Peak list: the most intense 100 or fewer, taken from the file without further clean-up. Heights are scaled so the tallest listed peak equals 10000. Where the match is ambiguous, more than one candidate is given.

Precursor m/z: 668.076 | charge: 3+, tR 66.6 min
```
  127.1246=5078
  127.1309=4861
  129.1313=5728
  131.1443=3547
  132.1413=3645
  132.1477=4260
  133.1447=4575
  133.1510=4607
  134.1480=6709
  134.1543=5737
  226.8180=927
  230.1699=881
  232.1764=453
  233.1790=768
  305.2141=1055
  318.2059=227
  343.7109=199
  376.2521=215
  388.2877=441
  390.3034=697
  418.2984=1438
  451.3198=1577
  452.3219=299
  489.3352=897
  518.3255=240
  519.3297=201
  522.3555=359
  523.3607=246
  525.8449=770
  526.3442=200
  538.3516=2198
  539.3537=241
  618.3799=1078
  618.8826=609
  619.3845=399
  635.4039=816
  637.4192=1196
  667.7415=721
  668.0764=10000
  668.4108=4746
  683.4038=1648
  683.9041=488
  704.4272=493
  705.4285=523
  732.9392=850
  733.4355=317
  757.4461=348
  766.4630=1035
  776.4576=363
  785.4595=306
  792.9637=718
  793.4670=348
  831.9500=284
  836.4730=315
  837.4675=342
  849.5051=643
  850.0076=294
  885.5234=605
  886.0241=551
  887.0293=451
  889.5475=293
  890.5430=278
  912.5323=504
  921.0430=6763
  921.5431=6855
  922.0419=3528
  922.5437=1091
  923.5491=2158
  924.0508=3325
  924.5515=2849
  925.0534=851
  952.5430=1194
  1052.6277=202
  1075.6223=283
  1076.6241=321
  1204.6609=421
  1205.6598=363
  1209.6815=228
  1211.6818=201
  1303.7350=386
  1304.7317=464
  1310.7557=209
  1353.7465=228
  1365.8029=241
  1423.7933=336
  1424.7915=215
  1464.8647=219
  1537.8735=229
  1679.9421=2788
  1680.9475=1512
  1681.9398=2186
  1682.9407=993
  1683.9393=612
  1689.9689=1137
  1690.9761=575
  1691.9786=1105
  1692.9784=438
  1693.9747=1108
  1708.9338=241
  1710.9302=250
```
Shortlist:
* [TMTpro]-LAEK[TMTpro]WEVSK[TMTpro]	firm, 99%
Modifications: a TMTpro tag on the N-terminus, a TMTpro tag on K4 and a TMTpro tag on K9 | Molecular formula: C74[13C]21H155N15[15N]6O24 | Calculated mass: 2001.2080 Da | Intensity explained: 59% | Source protein: ABC-type Dipeptide transport protein, periplasmic (dppA, Q6MQU9) | Residues: 80-88 | Taxon: Bdellovibrio bacteriovorus | Order taken from the database: none
Assigned peaks: y1 451.3198, y2 538.3516, y3 637.4192, y4 766.4630, y5 952.5430, y7++ 757.4461, y8++ 792.9637, b1 418.2984, b2 489.3352, b3 618.3799, b4++ 525.8449, b6 1365.8029, b6++ 683.4038, b7 1464.8647, b7++ 732.9392, b8++ 776.4576, a1 390.3034, p+++ 668.0764, intact tag 305.2141, tag reporter 127.1246, tag reporter 127.1309, tag reporter 129.1313, tag reporter 131.1443, tag reporter 132.1413, tag reporter 132.1477, tag reporter 133.1447, tag reporter 133.1510, tag reporter 134.1480, tag reporter 134.1543, y1 isotope 452.3219, b4++ isotope 526.3442, y2 isotope 539.3537, b3 isotope 619.3845, p+++ isotope 668.4108, b6++ isotope 683.9041, b7++ isotope 733.4355, y8++ isotope 793.4670

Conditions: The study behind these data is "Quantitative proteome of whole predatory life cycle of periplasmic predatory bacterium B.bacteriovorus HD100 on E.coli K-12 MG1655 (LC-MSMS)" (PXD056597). Organism(s): Bdellovibrio bacteriovorus HD100. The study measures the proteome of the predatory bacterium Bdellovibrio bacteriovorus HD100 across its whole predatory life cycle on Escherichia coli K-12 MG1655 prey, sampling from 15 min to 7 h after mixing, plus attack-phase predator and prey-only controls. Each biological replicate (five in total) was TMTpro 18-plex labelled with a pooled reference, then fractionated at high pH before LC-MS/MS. The peptides come from proteins digested with trypsin. The mass spectrometer was Orbitrap Fusion Lumos.